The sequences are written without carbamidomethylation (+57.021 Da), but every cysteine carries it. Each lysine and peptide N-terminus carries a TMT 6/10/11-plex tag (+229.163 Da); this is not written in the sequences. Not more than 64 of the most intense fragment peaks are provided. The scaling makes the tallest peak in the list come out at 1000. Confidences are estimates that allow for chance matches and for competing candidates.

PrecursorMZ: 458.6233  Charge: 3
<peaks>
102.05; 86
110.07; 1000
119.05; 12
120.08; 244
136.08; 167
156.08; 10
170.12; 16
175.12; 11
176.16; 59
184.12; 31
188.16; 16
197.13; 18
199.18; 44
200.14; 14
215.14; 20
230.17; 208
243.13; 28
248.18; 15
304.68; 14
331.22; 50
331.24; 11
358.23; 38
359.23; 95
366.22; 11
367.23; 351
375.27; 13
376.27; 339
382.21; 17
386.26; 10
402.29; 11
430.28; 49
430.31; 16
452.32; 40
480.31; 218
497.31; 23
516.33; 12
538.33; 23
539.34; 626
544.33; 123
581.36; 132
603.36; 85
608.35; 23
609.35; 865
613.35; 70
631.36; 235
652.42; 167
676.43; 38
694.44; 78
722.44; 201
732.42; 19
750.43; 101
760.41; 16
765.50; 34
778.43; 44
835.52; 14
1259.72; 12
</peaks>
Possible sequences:
1. HLEIIYK | 0.99
Mods: only the fixed ones
Share of listed intensity explained: 74%
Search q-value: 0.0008
Neutral mass: 1372.848 Da
Order not fixed by the main ion series: none
Matched peaks:
- 110.07: imm. H
- 609.35: b3
- 539.34: y2
- 367.23: b1
- 376.27: y1
- 480.31: b2
- 230.17: tag ion
- 722.44: b4
- 136.08: imm. Y
- 652.42: y3
- 581.36: a3
- 102.05: imm. E
- 694.44: a4
- 452.32: a2
- 765.50: y4
- 184.12: b1++
- 243.13: int(LE)
- 215.14: int(LE-CO)
- 835.52: b5

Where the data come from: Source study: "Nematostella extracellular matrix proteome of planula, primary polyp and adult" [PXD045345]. Material from Nematostella vectensis was analysed. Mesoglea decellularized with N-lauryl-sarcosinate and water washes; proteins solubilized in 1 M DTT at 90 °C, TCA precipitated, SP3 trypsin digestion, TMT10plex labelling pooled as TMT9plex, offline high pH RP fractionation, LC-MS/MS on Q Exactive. Sample details: material: decellularized mesoglea (extracellular matrix). For digestion, trypsin was used. Acquisition instrument: Q Exactive.